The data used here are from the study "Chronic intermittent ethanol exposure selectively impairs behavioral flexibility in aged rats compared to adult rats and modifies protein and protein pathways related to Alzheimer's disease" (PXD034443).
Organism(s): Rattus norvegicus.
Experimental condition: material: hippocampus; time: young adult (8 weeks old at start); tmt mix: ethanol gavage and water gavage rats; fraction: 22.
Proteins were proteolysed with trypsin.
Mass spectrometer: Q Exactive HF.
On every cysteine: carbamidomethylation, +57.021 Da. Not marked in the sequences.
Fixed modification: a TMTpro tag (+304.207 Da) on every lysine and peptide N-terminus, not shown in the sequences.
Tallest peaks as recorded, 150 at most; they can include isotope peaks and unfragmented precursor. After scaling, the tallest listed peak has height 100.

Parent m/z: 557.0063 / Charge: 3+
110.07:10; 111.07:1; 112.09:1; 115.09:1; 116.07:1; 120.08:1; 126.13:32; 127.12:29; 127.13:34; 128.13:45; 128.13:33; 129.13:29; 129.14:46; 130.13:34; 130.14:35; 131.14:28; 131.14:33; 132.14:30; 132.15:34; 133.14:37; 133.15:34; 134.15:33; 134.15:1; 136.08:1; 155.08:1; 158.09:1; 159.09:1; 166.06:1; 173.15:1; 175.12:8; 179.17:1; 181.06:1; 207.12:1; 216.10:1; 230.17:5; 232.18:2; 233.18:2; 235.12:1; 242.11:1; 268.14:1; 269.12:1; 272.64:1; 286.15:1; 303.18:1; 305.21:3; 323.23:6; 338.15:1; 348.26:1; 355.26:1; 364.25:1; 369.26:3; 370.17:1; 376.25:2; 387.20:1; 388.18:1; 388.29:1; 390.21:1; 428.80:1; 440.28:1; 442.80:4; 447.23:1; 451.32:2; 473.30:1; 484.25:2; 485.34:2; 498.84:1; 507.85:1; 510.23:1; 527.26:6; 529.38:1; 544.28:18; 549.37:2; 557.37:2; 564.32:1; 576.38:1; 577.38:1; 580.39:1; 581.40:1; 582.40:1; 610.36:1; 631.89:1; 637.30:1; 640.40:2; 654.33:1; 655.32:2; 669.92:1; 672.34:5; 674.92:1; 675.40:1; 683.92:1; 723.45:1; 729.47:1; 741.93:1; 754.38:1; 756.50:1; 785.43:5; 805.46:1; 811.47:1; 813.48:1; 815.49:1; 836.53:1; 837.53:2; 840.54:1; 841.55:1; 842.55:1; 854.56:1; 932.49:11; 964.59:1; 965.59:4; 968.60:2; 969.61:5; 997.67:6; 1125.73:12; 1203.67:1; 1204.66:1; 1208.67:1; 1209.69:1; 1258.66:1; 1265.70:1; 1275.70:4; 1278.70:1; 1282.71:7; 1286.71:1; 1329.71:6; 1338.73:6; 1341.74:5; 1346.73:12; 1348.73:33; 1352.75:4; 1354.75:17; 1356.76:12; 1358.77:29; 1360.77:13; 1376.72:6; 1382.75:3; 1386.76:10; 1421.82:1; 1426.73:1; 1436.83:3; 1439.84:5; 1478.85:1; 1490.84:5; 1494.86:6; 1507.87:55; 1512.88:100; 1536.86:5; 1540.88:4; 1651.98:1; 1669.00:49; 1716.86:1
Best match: KFLQPGSQR
How sure: 99%
Competing matches: none
Modified residues: only the fixed ones; Formula: C63[13C]14H127N17[15N]4O19; Mass error: +0.2 ppm; Neutral mass: 1667.997 Da; Order taken from the database: none
Ions assigned:
- 112.09: immonium R-NH3
- 120.08: immonium F
- 126.13: tag reporter
- 127.12: tag reporter
- 127.13: tag reporter
- 128.13: tag reporter
- 128.13: tag reporter
- 129.13: tag reporter
- 129.14: tag reporter
- 130.13: tag reporter
- 130.14: tag reporter
- 131.14: tag reporter
- 131.14: tag reporter
- 132.14: tag reporter
- 132.15: tag reporter
- 133.14: tag reporter
- 133.15: tag reporter
- 134.15: tag reporter
- 134.15: tag reporter
- 158.09: y1-NH3
- 175.12: y1
- 272.64: y5^2
- 286.15: y2-NH3
- 303.18: y2
- 305.21: intact tag
- 369.26: b1^2
- 390.21: y3
- 442.80: b2^2
- 447.23: y4
- 527.26: y5-NH3
- 544.28: y5
- 631.89: b6-NH3^2
- 640.40: b6^2
- 654.33: y6-H2O
- 655.32: y6-NH3
- 672.34: y6
- 674.92: b7-H2O^2
- 675.40: b7-NH3^2
- 683.92: b7^2
- 785.43: y7
- 932.49: y8
- 997.67: b3
- 1125.73: b4
- 1669.00: precursor